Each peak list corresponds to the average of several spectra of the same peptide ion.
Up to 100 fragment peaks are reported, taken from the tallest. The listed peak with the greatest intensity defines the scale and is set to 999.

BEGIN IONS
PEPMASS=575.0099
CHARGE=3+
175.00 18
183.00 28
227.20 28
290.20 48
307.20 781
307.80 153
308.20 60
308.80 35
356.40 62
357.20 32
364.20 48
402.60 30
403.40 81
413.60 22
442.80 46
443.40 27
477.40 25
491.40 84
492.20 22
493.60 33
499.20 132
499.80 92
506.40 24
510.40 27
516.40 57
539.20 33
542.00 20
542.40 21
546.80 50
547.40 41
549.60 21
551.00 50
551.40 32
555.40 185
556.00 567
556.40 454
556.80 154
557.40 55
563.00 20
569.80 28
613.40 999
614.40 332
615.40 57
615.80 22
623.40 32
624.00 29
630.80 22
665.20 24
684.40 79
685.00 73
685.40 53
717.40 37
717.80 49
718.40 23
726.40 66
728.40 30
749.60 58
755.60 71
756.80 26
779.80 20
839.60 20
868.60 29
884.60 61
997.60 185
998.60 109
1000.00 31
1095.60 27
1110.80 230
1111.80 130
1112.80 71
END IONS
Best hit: ILEPGLNFLIPILDR (99%)
Bond coverage: 10 of 14
Order not shown by the fragments: P4-G5, N7-F8, D14-R15
Fragment matches:
b2: 227.20
y2: 290.20
y5²⁺: 307.20
b3: 356.40
y3: 403.40
b9²⁺ or y4-NH3: 499.20
b5: 510.40
y4: 516.40
y9²⁺: 551.00
b10²⁺: 556.00
y5: 613.40
y5 iso1: 614.40
b6: 623.40
y6: 726.40
y7: 839.60
b8: 884.60
b9: 997.60
b9 iso1: 998.60
b10: 1110.80
b10 iso1: 1111.80

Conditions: The sample derives from Danio rerio. Fragmentation was carried out by CID. Expect fragment mass errors of up to 0.5 m/z.